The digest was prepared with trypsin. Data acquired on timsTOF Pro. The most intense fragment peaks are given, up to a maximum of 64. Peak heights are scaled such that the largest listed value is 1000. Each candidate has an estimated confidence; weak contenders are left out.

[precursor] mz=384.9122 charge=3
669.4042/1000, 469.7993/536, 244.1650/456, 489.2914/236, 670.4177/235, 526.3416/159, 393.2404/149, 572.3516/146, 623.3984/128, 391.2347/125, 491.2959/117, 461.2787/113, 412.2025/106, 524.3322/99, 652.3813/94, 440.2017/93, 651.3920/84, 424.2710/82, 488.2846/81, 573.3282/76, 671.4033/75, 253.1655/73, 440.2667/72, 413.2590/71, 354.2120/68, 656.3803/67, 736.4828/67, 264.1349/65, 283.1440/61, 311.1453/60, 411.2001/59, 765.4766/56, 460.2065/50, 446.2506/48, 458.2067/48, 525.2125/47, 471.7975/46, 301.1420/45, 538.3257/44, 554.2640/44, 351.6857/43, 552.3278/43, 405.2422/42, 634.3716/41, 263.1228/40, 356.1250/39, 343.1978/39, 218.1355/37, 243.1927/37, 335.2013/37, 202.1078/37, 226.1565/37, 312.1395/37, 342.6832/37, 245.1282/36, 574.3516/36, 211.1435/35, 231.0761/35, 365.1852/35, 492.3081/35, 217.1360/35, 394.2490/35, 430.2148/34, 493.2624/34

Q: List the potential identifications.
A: TILRPGQVLR (very strong)

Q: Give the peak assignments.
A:
  572.35 y5
  669.40 y6
  413.26 y7^2
  469.80 y8^2
  526.34 y9^2
  652.38 y6-17

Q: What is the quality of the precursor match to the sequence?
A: The error is +0.8 ppm relative to the theoretical m/z of 384.9119.

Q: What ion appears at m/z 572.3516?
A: m/z 572.3516: y5, the last 5 residues (GQVLR), charge 1+.

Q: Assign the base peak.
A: Peak m/z 669.4042 -> y6: the last 6 residues (PGQVLR), charge 1+.